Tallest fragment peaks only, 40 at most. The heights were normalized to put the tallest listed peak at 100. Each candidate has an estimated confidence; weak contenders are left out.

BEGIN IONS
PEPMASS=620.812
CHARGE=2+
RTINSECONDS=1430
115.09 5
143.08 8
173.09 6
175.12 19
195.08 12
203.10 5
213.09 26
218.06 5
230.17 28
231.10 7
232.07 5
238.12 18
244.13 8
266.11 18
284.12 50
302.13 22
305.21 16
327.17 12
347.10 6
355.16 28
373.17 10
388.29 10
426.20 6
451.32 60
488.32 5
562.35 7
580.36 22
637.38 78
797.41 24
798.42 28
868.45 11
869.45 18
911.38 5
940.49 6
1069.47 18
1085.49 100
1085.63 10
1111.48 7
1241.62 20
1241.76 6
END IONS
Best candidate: ETAAAC[Carbamidomethyl]GEK[TMTpro]
Confidence: 0.99
Mods: carbamidomethylation on C6 and a TMTpro tag on K9
Elemental formula: C44[13C]7H86N12[15N]2O19S
Bonds covered: 7 of 8
From protein: Translin (Tsn, Q62348)
Species: Mus musculus
Fragment annotation: 451.32 is y1; 580.36 is y2; 637.38 is y3; 797.41 is y4; 868.45 is y5; 231.10 is b2; 302.13 is b3; 373.17 is b4; 562.35 is y2-H2O; 213.09 is b2-H2O; 284.12 is b3-H2O; 355.16 is b4-H2O; 426.20 is b5-H2O; 203.10 is a2; 115.09 is internal-AA-CO; 143.08 is internal-AA; 173.09 is internal-TA; 218.06 is internal-C[Carbamidomethyl]G; 232.07 is internal-AC[Carbamidomethyl]; 244.13 is internal-TAA; 347.10 is internal-C[Carbamidomethyl]GE; 305.21 is cleaved tag

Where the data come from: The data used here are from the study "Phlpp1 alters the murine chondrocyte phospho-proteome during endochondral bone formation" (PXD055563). Sample organism: Mus musculus. The sample: material: chondrocytes; extract: total protein (unenriched); fraction: 05. Proteins were digested with trypsin. Which instrument? Orbitrap Fusion Lumos.